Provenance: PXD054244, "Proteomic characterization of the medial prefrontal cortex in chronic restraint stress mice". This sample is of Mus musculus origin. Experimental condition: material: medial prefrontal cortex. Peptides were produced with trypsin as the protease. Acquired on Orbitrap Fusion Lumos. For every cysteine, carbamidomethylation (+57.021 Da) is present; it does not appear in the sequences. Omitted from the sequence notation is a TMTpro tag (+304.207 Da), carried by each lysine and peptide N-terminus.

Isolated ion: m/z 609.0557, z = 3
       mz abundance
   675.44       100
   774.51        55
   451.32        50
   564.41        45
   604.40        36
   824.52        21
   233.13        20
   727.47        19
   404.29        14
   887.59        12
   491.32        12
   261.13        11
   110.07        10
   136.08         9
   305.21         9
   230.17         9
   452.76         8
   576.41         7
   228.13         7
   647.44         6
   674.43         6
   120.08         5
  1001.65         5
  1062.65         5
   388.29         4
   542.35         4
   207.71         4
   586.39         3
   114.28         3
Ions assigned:
- y1, 451.32
- y2, 564.41
- y3, 727.47
- y4, 824.52
- b1, 404.29
- b2, 491.32
- b3, 604.40
- b4, 675.44
- b5, 774.51
- b6, 887.59
- b3-H2O, 586.39
- a3, 576.41
- a4, 647.44
- int LN, 228.13
- int PY-CO, 233.13
- int PY, 261.13
- imm. Y, 136.08
- tag ion, 305.21
Hits:
  VSLAVLNPYIK: 99%
Mods: only the fixed ones
Monoisotopic mass: 1824.1370 Da
Share of listed intensity explained: 87%
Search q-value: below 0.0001